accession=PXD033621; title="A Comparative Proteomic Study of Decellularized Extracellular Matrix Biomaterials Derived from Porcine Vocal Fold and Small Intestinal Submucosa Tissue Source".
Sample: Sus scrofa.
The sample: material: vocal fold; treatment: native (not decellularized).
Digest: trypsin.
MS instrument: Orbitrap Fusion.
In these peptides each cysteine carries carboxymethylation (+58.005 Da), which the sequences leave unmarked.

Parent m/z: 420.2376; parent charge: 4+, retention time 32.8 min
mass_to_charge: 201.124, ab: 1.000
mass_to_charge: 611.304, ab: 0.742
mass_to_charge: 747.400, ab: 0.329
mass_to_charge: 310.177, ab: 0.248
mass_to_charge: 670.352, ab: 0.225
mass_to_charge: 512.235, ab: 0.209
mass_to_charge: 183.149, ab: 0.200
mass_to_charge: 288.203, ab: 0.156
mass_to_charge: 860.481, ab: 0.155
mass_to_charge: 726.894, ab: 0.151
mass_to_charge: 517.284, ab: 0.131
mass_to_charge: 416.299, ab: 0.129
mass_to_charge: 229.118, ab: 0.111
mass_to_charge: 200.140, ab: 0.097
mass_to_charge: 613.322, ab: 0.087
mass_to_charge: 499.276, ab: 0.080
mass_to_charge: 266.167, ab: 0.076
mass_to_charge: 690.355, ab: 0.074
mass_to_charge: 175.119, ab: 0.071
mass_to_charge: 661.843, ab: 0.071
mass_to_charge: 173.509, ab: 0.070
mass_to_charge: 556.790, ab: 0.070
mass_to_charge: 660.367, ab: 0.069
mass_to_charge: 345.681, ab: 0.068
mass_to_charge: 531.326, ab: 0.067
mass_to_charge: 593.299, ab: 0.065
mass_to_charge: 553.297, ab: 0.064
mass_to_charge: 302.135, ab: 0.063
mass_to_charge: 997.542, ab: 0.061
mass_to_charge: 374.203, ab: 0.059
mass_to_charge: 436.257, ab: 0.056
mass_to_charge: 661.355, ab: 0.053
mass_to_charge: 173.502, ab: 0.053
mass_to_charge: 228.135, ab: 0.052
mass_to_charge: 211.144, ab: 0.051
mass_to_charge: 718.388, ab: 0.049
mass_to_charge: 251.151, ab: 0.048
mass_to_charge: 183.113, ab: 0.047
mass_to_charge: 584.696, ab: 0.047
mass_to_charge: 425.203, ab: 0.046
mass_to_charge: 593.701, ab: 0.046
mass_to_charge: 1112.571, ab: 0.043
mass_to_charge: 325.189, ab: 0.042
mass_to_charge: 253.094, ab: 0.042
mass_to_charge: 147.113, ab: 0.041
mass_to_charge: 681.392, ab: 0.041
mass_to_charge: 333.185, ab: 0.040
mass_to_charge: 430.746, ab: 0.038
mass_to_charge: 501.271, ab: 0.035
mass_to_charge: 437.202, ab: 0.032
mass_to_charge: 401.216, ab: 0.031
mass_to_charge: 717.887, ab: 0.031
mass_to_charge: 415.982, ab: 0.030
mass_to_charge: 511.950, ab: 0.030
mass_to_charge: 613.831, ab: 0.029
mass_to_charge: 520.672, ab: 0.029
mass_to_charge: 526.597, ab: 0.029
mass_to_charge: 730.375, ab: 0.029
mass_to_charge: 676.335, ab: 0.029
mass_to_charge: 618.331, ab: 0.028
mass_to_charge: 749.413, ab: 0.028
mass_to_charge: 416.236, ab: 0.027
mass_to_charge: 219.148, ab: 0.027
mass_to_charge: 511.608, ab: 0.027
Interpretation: KPLNIDHLSEDKLR
Certainty: 99%
Close rivals: none in contention
PTMs: none | Molecular formula: C73H124N22O23 | Theoretical neutral mass: 1676.9210 Da | Precursor mass error: +0.2 ppm | Bonds covered: 12 of 13 | From protein: Troponin T, fast skeletal muscle (TNNT3, Q75NG9) | Location: 197-210 | Organism: Sus scrofa | Measured neutral mass: 1676.921 Da
Annotation: y1 +R at 175.119; y2 +L at 288.203; y3 +K at 416.299; y4 +D at 531.326; y4²⁺ at 266.167; y5 +E at 660.367; y6 +S at 747.400; y6²⁺ at 374.203; y7 +L at 860.481; y7²⁺ at 430.746; y8 +H at 997.542; y8²⁺ at 499.276; y8³⁺ at 333.185; y9 +D at 1112.571; y9²⁺ at 556.790; y11²⁺ +NI at 670.352; y12²⁺ +L at 726.894; y13³⁺ +P at 517.284; b6 at 681.392; y3-NH3²⁺ at 200.140; y6-NH3 at 730.375; y11-NH3²⁺ at 661.843; y12-H2O²⁺ at 717.887; y12-NH3²⁺ at 718.388; b4-NH3 at 436.257; b7-NH3²⁺ at 401.216; b9-NH3²⁺ at 501.271; precursor-NH3⁴⁺ at 415.982; internal LS-H2O at 183.113; internal PL-CO at 183.149; internal LS at 201.124; internal PL at 211.144; internal LN at 228.135; internal ID at 229.118; internal HL at 251.151; internal DH at 253.094; internal PLN at 325.189; internal PLNID at 553.297; internal PLNIDH at 690.355; precursor-NH3⁴⁺ M+1 at 416.236